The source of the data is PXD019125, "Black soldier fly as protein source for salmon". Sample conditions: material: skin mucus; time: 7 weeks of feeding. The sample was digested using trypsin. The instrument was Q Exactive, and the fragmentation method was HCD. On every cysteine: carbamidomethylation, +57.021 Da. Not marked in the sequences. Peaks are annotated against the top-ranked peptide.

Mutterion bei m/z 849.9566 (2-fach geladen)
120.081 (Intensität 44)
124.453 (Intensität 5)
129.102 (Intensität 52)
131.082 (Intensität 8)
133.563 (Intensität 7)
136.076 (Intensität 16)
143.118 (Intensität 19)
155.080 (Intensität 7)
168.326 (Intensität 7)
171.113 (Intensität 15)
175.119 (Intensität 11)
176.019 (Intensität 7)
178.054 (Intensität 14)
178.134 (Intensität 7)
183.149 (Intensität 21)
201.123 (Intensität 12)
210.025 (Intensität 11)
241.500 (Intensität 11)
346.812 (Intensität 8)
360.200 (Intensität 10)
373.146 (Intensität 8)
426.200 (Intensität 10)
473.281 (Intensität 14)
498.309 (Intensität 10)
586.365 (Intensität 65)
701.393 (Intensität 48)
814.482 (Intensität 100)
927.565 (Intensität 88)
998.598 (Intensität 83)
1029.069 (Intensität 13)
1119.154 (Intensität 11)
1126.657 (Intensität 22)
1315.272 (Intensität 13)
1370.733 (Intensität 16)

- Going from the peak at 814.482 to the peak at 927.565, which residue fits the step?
  The gap amounts to 113.083; the matching residue is leucine or isoleucine (L/I) at residue mass 113.084.

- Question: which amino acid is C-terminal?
  Arginine, i.e. R.

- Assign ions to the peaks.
  y1+ +R	175.119
y3+ +AN	360.200
y4+ +L	473.281
y5+ +I	586.365
y6+ +D	701.393
y7+ +I	814.482
y8+ +I	927.565
y9+ +A	998.598
y10+ +Q	1126.657
y12+ +DE	1370.733
b2+ +GL	171.113
b5-H2O+	426.200
a2+	143.118

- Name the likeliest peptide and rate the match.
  {"GLGTDEQAIIDILANR": "very strong, 99%"}

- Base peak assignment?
  The peak at m/z 814.482 is the ion y7+, which here means the last 7 residues (IDILANR), charge 1+.